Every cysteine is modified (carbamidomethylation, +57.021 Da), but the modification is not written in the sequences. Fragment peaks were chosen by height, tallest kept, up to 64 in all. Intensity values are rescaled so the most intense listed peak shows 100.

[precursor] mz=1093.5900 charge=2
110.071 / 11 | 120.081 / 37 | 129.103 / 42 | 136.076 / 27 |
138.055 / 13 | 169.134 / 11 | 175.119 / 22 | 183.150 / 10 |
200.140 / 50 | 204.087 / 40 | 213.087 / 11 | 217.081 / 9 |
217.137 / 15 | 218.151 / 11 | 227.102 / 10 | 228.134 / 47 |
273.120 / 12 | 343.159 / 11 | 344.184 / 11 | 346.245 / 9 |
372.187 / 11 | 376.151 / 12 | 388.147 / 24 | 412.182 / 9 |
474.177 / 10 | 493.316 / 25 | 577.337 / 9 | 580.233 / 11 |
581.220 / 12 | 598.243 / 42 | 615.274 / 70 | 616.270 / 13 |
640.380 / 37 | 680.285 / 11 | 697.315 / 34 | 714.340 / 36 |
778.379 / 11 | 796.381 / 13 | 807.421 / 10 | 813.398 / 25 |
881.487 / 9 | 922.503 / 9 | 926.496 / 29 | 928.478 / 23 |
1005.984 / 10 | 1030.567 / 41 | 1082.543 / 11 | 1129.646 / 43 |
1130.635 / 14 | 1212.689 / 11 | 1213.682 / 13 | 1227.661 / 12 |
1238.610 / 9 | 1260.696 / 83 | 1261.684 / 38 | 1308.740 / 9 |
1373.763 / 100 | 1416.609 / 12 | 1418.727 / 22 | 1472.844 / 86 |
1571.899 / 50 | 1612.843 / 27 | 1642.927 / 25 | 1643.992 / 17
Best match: NLDSNAVVIMVNYIFFKAK [99%]
Modifications: none | Monoisotopic mass: 2185.1605 Da | Precursor mass error: +2.2 ppm | Intensity explained: 68% | Bonds covered: 13 of 18 | Stretches of unproven order: N1-L2, S4-N5, N12-I14, A18-K19
Interpreted peaks: immonium F (120.081); y1-18 (129.103); immonium Y (136.076); a2 (200.140); y2 (218.151); b2 (228.134); int SNA (273.120); b3 (343.159); y3 (346.245); int SNAV (372.187); int DSNA (388.147); b4-18 (412.182); y4 (493.316); b6-17 (598.243); b6 (615.274); y5 (640.380); b7-17 (697.315); b7 (714.340); b8-17 (796.381); b8 (813.398); y16^2+ (922.503); b9 (926.496); y8 (1030.567); y9 (1129.646); y10 (1260.696); y11 (1373.763); y12 (1472.844); y13 (1571.899); y14 (1642.927)

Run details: The specimen is from Homo sapiens. Peptides were generated by digestion with trypsin. Precursor fragmentation: HCD.